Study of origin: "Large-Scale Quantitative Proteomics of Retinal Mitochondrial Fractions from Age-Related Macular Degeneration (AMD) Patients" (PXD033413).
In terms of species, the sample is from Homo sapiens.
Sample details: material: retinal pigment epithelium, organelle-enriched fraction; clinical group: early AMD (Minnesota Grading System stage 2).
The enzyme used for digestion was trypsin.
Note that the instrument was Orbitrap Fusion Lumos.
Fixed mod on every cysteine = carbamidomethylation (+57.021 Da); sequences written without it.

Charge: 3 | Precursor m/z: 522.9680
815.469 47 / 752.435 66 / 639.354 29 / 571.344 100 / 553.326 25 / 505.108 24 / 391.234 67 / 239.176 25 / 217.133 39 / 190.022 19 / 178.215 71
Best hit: KEVTLPFLFTPFK
Estimated confidence: 90%
Modified residues: none; Monoisotopic mass: 1565.8858 Da; Matched intensity: 65%; Cleavages seen: 4 of 12; Measured neutral mass: 1565.882 Da; Residues the ladder does not order: K1-L5, P6-F7, F9-T10, P11-K13
Interpreted peaks: 571.34 is b5, 391.23 is y3, 752.44 is y6, 815.47 is b7, 639.35 is y5, 553.33 is b5-H2O